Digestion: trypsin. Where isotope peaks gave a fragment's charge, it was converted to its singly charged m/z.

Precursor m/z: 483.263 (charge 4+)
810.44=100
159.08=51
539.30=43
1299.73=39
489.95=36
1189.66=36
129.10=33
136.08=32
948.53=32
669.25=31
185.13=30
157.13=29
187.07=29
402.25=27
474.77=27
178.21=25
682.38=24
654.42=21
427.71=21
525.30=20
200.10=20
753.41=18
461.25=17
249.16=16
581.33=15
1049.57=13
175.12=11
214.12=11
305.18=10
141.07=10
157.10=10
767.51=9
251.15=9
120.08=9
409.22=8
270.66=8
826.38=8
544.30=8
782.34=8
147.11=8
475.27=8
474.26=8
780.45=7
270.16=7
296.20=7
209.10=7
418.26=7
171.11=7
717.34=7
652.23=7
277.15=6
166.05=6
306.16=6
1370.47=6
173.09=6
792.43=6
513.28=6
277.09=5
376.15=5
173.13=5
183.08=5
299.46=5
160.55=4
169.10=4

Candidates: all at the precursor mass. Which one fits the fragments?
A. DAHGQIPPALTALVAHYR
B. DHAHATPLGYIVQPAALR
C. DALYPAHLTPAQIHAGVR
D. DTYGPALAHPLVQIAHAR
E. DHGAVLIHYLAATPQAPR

It is C, DALYPAHLTPAQIHAGVR. Matched ions (b and y): 2 for A, 1 for B, 12 for C, 1 for D and 2 for E.

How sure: confident, 99%
Matched peaks: {"136.08": "imm. Y", "159.08": "a2", "175.12": "y1", "187.07": "b2", "270.16": "y5++", "306.16": "PAH internal", "402.25": "y4", "474.77": "y9++", "489.95": "y14+++", "525.30": "y10++", "539.30": "y5", "544.30": "y15+++", "780.45": "y7", "948.53": "y9", "1299.73": "y12"}